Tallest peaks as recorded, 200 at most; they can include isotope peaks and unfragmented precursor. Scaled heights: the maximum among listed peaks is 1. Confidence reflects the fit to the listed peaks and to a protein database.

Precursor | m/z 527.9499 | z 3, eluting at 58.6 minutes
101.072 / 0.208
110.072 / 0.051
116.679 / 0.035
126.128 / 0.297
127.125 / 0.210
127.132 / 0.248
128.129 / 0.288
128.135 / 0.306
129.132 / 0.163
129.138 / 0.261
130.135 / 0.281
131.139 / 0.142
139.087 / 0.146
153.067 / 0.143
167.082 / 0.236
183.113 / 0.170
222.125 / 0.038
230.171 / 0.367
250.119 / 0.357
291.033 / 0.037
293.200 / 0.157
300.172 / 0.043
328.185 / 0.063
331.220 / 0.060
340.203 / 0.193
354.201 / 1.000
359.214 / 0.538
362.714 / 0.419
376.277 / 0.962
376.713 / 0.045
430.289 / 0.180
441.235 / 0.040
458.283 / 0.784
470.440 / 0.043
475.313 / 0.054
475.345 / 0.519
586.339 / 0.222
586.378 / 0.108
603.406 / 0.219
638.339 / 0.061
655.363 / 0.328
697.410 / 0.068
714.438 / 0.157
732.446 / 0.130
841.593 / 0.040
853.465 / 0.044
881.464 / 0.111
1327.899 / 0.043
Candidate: (+229.16)-EVQS(+79.97)PEQVK(+229.16), 99%
Chemical formula: C60[13C]8H115N14[15N]2O24P
Calculated monoisotopic mass: 1580.8217 Da
Mass error: +3.9 ppm
Intensity explained: 67%
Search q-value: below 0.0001
Identified fragments: 376.28 = y1, 475.35 = y2, 603.41 = y3, 732.45 = y4, 359.21 = b1, 458.28 = b2, 586.34 = b3, 586.38 = y3-NH3, 714.44 = y4-H2O, 655.36 = b4-H3PO4, 881.46 = b6-H3PO4, 331.22 = a1, 430.29 = a2, 101.07 = imm. Q, 230.17 = intact tag, 126.13 = reporter ion, 127.13 = reporter ion, 127.13 = reporter ion, 128.13 = reporter ion, 128.14 = reporter ion, 129.13 = reporter ion, 129.14 = reporter ion, 130.14 = reporter ion, 131.14 = reporter ion

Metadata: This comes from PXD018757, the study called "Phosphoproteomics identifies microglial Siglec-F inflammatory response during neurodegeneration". Derived from Mus musculus. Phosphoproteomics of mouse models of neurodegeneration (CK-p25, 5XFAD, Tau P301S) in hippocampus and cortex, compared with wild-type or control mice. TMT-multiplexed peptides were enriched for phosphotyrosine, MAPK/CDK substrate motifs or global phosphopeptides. Conditions of this sample: method: TMT labelled, phosphopeptide enrichment, LC-MS/MS. Proteins were subjected to digestion with trypsin. Fragmentation used: HCD.